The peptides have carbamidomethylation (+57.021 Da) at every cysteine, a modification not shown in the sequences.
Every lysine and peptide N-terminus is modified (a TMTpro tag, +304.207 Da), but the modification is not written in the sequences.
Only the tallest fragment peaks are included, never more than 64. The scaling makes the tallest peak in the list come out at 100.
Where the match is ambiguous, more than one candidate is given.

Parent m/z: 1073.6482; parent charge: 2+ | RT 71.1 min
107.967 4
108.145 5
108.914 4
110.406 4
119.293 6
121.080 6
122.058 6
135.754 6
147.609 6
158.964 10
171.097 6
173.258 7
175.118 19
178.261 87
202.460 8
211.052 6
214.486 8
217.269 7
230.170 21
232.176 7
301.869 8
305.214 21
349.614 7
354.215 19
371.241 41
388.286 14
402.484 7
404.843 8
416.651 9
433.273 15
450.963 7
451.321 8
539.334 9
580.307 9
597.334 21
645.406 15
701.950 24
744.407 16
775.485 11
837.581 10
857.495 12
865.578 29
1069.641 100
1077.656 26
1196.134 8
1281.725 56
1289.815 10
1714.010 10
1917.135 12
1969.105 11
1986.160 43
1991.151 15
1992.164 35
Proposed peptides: {"QKPDIVLFPEPVR": "99%"}
Mods: only the fixed ones; Chemical formula: C88[13C]14H166N20[15N]4O25; Precursor mass error: +0.5 ppm; Bond coverage: 8 of 12; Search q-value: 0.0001; From protein: Titin (Ttn, A2ASS6); Neutral mass: 2145.282 Da
Fragment matches:
175.118	y1
371.241	y3
597.334	y5
744.407	y6
857.495	y7
1069.641	y9
1281.725	y11
1714.010	y12
433.273	b1
865.578	b2
1077.656	b4
1289.815	b6
645.406	b6++
701.950	b7++
775.485	b8++
354.215	y3-NH3
580.307	y5-NH3
837.581	a2
305.214	tag ion

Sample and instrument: Sample from Mus musculus. Sample conditions: material: heart. Digested with trypsin. The spectra come from Orbitrap Fusion Lumos, and fragmentation was by HCD.